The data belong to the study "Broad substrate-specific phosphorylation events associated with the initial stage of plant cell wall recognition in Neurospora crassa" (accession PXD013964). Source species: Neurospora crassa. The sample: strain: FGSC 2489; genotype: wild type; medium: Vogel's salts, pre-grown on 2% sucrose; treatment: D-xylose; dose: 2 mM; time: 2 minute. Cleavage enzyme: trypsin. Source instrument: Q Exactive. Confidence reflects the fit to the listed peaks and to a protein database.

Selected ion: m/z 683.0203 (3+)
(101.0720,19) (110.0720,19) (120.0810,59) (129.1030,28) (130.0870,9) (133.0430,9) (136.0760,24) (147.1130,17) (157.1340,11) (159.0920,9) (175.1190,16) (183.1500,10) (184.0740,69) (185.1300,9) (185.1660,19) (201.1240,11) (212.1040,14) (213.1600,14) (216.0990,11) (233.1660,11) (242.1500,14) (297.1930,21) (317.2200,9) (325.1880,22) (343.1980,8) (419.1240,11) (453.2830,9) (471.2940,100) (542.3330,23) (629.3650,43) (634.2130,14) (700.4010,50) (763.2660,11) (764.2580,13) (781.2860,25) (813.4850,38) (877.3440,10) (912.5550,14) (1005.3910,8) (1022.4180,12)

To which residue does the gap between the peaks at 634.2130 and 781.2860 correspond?
The gap amounts to 147.0730; the matching residue is phenylalanine (F) at residue mass 147.0684.

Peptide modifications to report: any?
Yes: carbamidomethylation on C3.

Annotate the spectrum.
y1 (147.1130), y3 (317.2200), y5 (471.2940), y6 (542.3330), y7 (629.3650), y8 (700.4010), y9 (813.4850), y10 (912.5550), b2 (216.0990), b5 (634.2130), b6 (781.2860), b8 (1022.4180), y1-H2O (129.1030), y1-NH3 (130.0870), b6-H2O (763.2660), b6-NH3 (764.2580), b7-NH3 (877.3440), b8-NH3 (1005.3910), internal LA-CO (157.1340), internal LA (185.1300), internal IV-CO (185.1660), internal PGG (212.1040), internal IV (213.1600), internal LQ (242.1500), internal PGGL (325.1880), internal LASA (343.1980), internal C[Carbamidomethyl]EE (419.1240), immonium Q (101.0720), immonium F (120.0810), immonium C(cam) (133.0430)

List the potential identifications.
NTC[Carbamidomethyl]EEFLQIVLASAPGGLK - confident